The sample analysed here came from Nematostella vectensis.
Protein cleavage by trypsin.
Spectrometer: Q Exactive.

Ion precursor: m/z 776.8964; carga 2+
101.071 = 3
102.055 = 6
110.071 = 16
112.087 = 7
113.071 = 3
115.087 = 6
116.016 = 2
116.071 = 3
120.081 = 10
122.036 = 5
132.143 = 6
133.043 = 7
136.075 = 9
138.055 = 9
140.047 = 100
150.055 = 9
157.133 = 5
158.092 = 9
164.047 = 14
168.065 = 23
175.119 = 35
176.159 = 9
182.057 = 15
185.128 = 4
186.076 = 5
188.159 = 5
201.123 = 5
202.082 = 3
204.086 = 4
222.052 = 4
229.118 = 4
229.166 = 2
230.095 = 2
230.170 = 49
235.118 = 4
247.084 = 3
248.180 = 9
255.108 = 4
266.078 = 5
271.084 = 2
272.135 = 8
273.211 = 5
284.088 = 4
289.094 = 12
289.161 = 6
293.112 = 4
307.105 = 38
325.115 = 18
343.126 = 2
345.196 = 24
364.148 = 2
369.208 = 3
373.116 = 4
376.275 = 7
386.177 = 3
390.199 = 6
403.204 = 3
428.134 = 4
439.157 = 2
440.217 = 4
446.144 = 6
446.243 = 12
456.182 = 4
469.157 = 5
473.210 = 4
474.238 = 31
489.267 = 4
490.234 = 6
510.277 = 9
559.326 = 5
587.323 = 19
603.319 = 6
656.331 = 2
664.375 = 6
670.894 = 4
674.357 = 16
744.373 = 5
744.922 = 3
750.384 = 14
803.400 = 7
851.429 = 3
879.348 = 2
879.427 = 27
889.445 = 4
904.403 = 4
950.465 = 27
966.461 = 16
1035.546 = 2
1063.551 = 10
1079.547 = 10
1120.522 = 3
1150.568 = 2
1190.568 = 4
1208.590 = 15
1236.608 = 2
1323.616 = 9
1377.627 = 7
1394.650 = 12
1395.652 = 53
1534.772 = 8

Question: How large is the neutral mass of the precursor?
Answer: Subtract 1.00728 from the m/z and multiply the result by 2: 1551.778 Da.

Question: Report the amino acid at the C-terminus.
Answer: Arginine, symbol R.

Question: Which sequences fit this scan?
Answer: [TMT6plex]-DEIYEALSNNR (confidence 99%)

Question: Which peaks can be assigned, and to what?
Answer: 175.119 is y1 +R; 289.161 is y2 +N; 403.204 is y3 +N; 490.234 is y4 +S; 603.319 is y5 +L; 674.357 is y6 +A; 803.400 is y7 +E; 966.461 is y8 +Y; 1079.547 is y9 +I; 1208.590 is y10 +E; 345.196 is b1 +[TMT6plex]-D; 474.238 is b2 +E; 587.323 is b3 +I; 750.384 is b4 +Y; 879.427 is b5 +E; 950.465 is b6 +A; 1063.551 is b7 +L; 158.092 is y1-NH3; 272.135 is y2-NH3; 386.177 is y3-NH3; 473.210 is y4-NH3; 1190.568 is y10-H2O; 446.243 is a2; 559.326 is a3; 851.429 is a5; 364.148 is internal YEA; 102.055 is immonium E; 112.087 is immonium R-NH3; 136.075 is immonium Y; 230.170 is intact tag

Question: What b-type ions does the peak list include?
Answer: b1, b2, b3, b4, b5, b6 and b7.

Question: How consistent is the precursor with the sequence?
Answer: A theoretical m/z of 776.8939 puts the error at +3.3 ppm.

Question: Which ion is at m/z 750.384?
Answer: The signal at m/z 750.384 is annotated b4: the first 4 residues (DEIY), charge 1+.

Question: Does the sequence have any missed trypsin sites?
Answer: None present.